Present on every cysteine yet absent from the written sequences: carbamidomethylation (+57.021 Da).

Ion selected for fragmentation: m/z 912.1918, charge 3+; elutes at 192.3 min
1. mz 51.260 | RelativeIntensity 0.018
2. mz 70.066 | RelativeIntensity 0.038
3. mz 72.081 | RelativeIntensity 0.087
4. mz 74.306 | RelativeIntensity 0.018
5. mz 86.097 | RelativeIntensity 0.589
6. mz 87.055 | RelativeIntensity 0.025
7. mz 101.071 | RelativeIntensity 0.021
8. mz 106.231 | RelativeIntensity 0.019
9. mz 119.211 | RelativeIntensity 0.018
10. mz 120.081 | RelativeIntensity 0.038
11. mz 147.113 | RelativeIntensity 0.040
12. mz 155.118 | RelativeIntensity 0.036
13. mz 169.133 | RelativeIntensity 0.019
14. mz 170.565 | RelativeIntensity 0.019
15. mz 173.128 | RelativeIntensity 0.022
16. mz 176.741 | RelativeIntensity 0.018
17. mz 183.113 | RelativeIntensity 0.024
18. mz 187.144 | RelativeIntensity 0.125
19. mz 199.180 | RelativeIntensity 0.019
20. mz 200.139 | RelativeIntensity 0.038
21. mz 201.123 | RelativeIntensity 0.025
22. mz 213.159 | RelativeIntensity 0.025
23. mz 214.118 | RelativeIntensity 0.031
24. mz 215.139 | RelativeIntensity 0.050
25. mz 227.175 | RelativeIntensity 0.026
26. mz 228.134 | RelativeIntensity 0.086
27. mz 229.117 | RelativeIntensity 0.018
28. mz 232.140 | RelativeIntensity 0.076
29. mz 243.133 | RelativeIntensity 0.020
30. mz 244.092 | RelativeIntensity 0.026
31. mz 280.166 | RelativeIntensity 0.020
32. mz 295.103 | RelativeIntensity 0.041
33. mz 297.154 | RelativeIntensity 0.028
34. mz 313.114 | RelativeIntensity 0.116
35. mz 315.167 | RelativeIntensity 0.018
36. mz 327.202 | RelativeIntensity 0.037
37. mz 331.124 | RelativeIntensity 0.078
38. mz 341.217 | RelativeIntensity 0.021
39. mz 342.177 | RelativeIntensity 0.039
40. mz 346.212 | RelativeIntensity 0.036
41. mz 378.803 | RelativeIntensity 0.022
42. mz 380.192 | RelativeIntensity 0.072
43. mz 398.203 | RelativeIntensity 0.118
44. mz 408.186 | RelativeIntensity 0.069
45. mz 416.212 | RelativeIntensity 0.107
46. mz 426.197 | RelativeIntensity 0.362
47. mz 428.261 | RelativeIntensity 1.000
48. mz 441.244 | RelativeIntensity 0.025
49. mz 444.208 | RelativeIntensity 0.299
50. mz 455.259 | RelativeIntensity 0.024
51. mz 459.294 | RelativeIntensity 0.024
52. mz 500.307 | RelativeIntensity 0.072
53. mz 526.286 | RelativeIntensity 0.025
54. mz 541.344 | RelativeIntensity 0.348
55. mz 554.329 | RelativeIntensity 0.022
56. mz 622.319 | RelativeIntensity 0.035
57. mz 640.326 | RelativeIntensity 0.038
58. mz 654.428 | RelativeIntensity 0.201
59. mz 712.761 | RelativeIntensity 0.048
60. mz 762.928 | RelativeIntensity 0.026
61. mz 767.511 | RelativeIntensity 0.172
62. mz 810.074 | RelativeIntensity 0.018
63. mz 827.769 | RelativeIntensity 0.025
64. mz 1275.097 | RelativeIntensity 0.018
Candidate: EGGSIPVTLDFANILNLNVLLLPVGR - highly likely, 90%
Elemental formula: C125H208N32O36; Calculated mass: 2733.5429 Da; Precursor mass error: +3.9 ppm; Explained intensity: 83%; Bonds covered: 9 of 25; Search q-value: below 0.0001; Residues whose order the peaks leave open: E1-G3, P6-V7, T8-V19, P23-V24, G25-R26
Peak annotations: 428.261 [y4+] | 86.097 [imm L/I] | 426.197 [b5-H2O+] | 541.344 [y5+] | 444.208 [b5+] | 654.428 [y6+] | 767.511 [y7+] | 187.144 [internal-TL-CO] | 313.114 [b4-H2O+] | 416.212 [a5+] | 72.081 [imm V] | 228.134 [internal-NI] | 331.124 [b4+] | 232.140 [y2+] | 215.139 [internal-TL] | 342.177 [internal-NLN] | 640.326 [b7+] | 200.139 [internal-NI-CO] | 70.066 [imm P] | 120.081 [imm F] | 327.202 [internal-LNV] | 622.319 [b7-H2O+] | 214.118 [internal-NV] | 227.175 [internal-IL] | 244.092 [b3+] | 87.055 [imm N] | 441.244 [internal-NLNV] | 201.123 [internal-SI] | 213.159 [internal-VL] | 526.286 [internal-PVTLD] | 183.113 [internal-SI-H2O] | 455.259 [internal-NILN] | 173.128 [internal-SI-CO] | 341.217 [internal-NIL] | 199.180 [internal-IL-CO] | 315.167 [internal-GGSI] | 229.117 [internal-LD]

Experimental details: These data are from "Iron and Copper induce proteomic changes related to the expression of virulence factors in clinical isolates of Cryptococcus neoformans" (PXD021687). Taxon: Cryptococcus neoformans VNI. Recorded for this sample: strain: clinical isolate 2807 (VNI); material: cytoplasmic protein extract of yeast cells; medium: minimal medium. Proteolysis was carried out with trypsin. MS/MS acquired on Q Exactive HF.